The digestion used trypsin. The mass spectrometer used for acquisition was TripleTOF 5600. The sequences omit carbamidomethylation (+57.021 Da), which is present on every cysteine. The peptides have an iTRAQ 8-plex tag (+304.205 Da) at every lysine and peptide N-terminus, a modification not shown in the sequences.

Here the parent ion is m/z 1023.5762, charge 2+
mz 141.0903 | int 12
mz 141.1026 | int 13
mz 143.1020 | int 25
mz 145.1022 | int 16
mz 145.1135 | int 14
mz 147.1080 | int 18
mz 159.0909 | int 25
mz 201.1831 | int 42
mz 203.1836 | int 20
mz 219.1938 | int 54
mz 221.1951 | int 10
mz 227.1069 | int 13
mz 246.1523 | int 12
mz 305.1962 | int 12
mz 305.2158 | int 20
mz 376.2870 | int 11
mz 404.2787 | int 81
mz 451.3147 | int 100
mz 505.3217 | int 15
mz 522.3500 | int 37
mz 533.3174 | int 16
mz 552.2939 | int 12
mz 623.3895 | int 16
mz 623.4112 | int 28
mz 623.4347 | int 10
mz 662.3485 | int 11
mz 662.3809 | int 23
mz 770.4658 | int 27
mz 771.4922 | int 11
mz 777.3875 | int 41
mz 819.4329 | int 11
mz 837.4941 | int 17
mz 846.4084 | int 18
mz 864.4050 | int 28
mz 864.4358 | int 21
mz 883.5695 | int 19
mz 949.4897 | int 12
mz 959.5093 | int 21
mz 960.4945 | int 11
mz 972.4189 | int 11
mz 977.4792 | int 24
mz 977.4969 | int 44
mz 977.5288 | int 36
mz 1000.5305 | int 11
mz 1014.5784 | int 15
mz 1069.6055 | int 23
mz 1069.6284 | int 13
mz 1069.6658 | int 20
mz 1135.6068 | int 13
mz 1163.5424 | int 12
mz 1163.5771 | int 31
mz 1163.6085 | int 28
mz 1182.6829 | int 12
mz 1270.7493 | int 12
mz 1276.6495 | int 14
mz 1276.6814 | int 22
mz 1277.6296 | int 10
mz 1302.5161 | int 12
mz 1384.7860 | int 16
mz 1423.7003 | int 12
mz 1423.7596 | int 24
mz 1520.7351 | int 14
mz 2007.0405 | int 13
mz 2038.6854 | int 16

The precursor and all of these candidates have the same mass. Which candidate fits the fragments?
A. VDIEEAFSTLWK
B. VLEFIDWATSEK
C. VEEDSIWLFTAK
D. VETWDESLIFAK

C, sequence VEEDSIWLFTAK.

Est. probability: 99%
Peak identities: 159.0909 = immonium W; 376.2870 = a1; 404.2787 = b1; 451.3147 = y1; 505.3217 = a2; 522.3500 = y2; 533.3174 = b2; 623.4112 = y3; 770.4658 = y4; 777.3875 = b4; 846.4084 = b5-H2O; 864.4358 = b5; 883.5695 = y5; 959.5093 = b6-H2O; 977.4969 = b6; 1014.5784 = precursor-H2O²⁺; 1069.6284 = y6; 1163.5771 = b7; 1276.6814 = b8; 1384.7860 = y9; 1423.7596 = b9